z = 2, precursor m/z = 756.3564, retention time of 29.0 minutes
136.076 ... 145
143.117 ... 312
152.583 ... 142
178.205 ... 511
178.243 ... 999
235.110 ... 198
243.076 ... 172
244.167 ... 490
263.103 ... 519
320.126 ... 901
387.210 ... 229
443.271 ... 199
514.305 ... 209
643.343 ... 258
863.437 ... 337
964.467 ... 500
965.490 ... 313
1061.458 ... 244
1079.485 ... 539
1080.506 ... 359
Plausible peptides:
#1 FDGLDTGYEAGAAPK - 0.99
PTMs: none | Chemical formula: C67H98N16O24 | Mass error: +2.8 ppm | Explained intensity: 54% | Bond coverage: 8 of 14 | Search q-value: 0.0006 | From protein: Uncharacterized protein (I4F81_005392, A0ACC3BY80) | Position in protein: 406-420
Fragment assignments: 320.126 (b3); 1079.485 (y11); 263.103 (b2); 964.467 (y10); 244.167 (y2); 863.437 (y9); 643.343 (y7); 514.305 (y6); 235.110 (a2); 136.076 (immonium Y)

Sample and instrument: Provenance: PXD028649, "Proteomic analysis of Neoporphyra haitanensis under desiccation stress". This one is from Pyropia haitanensis. Sample conditions: material: thalli; treatment: hydrated (control). Proteins were digested with trypsin. Setup: Orbitrap Fusion Lumos, HCD.